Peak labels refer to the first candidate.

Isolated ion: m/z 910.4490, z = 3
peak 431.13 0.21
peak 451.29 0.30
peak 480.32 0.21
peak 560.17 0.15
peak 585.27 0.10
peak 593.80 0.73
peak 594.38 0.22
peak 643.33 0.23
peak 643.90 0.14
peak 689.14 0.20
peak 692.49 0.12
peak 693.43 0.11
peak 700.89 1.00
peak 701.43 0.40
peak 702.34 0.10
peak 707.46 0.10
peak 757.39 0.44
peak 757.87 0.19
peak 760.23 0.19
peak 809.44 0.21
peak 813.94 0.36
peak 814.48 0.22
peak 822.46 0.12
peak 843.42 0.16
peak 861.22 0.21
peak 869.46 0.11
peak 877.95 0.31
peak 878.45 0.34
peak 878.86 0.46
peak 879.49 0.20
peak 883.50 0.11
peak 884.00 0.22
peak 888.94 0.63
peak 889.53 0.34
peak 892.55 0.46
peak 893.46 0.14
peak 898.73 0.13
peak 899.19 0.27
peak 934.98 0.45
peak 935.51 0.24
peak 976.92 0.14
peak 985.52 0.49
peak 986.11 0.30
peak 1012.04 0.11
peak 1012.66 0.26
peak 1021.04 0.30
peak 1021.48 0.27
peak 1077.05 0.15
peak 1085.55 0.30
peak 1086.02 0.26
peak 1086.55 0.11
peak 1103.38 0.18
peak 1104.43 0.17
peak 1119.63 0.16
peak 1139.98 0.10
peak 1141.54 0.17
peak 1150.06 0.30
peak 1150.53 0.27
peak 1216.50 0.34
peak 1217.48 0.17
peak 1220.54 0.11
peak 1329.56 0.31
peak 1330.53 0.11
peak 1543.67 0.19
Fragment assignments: 700.89 is y(9)^2; 593.80 is y(7)^2; 985.52 is y(14)^2; 934.98 is y(13)^2; 757.39 is y(10)^2; 813.94 is y(11)^2; 1216.50 is b(10); 878.45 is y(12)^2; 1329.56 is b(11); 451.29 is y(1); 1150.06 is y(17)^2; 1021.04 is y(15)^2; 1085.55 is y(16)^2; 643.33 is y(8)^2; 431.13 is b(3); 480.32 is y(5)^2; 861.22 is b(7); 689.14 is b(5); 760.23 is b(6); 1543.67 is b(13); 1103.38 is b(9); 1217.48 is b(10)+i; 843.42 is y(19)^3 or b(7)-18; 560.17 is b(4); 822.46 is y(4); 1330.53 is b(11)+i; 1139.98 is b(19)^2
Peptide call: [Acetyl]-C[Carbamidomethyl]DIEEATNQLLDVNLHENQK[TMTpro]
Probability correct: 0.99
Mods: acetylation on the N-terminus, carbamidomethylation on C1 and a TMTpro tag on K20; Calculated monoisotopic mass: 2728.3299 Da; Mass error: -1.7 ppm; Explained intensity: 50%; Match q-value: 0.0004; From protein: tRNA (guanine(6)-N(2))-methyltransferase THUMP3 (THUMPD3, Q9BV44); Protein's organism: Homo sapiens; Observed mass: 2728.325 Da

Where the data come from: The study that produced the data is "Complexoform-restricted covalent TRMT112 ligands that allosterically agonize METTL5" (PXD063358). In terms of species, the sample is from Homo sapiens. The sample: strain: Ramos; material: cells; extract: streptavidin enrichment of probe-labelled proteins (protein-directed ABPP); method: TMT multiplex, MS3, Orbitrap; multiplexed conditions: DMSO or competitors FWG-1A, FWG-1B, FWG-2A, FWG-2B (50 µM, 3 h) followed by alkyne probes FWG-3A, FWG-3B, FWG-4A, FWG-4B (10 µM, 1 h); fraction: 05. Proteins were digested with trypsin. The data were collected using CID fragmentation. MS2 resolution: low (0.5 m/z tolerance).